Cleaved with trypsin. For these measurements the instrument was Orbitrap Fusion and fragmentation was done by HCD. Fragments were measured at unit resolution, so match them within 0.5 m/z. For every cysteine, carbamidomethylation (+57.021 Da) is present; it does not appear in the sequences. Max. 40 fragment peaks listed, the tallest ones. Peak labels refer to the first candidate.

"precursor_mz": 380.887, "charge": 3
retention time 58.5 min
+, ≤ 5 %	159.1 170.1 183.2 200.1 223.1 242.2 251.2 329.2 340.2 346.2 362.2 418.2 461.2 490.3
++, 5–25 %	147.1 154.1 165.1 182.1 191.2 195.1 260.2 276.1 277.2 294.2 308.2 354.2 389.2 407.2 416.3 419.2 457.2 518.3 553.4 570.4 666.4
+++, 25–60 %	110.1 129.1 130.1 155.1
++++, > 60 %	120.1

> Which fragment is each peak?
147.1	y1 +K
260.2	y2 +L
416.3	y4 +GV
553.4	y5 +H
666.4	y6 +L
200.1	b2 +QA
129.1	y1-H2O
242.2	y2-H2O
182.1	b2-H2O
329.2	b3-H2O
457.2	b4-H2O
110.1	H immonium
120.1	F immonium

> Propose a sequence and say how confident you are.
QAFQLHGVLK [0.99]

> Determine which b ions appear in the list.
b2.

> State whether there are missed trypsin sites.
None.

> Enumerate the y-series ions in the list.
y1, y2, y4, y5 and y6.

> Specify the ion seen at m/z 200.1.
At m/z 200.1: b2, corresponding to the first 2 residues (QA), charge 1+.